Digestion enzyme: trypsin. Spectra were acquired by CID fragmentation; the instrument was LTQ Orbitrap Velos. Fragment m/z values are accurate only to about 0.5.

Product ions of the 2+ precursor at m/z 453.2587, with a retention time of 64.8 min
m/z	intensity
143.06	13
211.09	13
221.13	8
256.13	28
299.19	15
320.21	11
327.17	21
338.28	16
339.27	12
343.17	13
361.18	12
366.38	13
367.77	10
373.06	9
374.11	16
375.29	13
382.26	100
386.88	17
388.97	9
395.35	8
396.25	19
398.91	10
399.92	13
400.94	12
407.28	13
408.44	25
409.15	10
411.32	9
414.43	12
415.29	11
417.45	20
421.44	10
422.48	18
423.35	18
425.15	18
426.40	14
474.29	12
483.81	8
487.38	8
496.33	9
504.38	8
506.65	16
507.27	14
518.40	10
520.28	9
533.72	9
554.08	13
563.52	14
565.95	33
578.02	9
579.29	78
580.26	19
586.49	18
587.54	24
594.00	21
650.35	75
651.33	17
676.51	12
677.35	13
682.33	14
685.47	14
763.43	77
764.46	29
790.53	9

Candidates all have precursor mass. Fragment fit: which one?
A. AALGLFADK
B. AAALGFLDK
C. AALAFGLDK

C, i.e. AALAFGLDK. The number of matched b and y ions is 7 for A, 7 for B and 10 for C.

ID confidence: 0.99
Fragment matches:
m/z 143.06: b2
m/z 256.13: b3
m/z 327.17: b4
m/z 382.26: y7^2
m/z 474.29: b5
m/z 579.29: y5
m/z 580.26: y5 13C
m/z 650.35: y6
m/z 651.33: y6 13C
m/z 763.43: y7
m/z 764.46: y7 13C